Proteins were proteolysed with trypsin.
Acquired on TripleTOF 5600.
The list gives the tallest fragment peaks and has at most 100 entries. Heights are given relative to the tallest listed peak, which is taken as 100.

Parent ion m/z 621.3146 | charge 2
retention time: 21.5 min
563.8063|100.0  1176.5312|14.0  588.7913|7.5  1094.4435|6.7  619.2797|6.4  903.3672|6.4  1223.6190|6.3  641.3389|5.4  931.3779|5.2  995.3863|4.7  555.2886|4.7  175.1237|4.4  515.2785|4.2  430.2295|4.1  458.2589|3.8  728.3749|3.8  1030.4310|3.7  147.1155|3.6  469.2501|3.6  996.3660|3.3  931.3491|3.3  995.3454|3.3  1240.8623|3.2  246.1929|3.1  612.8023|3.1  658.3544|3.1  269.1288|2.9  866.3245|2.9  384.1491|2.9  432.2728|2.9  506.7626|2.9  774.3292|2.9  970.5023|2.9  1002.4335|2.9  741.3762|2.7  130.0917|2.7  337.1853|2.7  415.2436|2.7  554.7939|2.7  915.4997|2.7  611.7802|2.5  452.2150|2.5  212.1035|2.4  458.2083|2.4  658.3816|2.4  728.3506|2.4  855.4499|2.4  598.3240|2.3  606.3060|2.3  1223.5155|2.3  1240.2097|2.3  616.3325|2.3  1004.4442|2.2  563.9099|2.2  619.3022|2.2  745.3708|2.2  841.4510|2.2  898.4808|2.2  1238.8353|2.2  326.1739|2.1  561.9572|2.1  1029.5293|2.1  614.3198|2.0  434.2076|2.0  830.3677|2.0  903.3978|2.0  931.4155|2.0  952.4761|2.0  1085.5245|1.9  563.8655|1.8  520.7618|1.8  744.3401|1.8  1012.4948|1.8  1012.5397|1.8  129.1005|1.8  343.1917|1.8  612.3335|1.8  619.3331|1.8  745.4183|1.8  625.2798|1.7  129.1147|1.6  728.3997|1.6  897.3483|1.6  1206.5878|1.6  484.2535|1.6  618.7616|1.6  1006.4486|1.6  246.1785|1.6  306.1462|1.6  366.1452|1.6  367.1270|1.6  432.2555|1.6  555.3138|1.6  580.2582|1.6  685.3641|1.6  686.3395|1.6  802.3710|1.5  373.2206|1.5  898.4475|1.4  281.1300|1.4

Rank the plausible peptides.
DPNGLSPETRR
Reliability: 0.99

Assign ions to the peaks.
129.1147 = imm R, 212.1035 = internal-PN, 366.1452 = b4-H2O, 367.1270 = b4-NH3, 384.1491 = b4, 415.2436 = y3-NH3, 432.2728 = y3, 458.2589 = y8(2+), 484.2535 = internal-PETR, 506.7626 = y9-NH3(2+), 515.2785 = y9(2+), 554.7939 = y10-H2O(2+), 555.2886 = y10-NH3(2+), 563.8063 = y10(2+), 612.8023 = p-NH3(2+), 641.3389 = y5-NH3, 658.3544 = y5, 728.3749 = y6-NH3, 841.4510 = y7-NH3, 898.4808 = y8-NH3, 915.4997 = y8, 1029.5293 = y9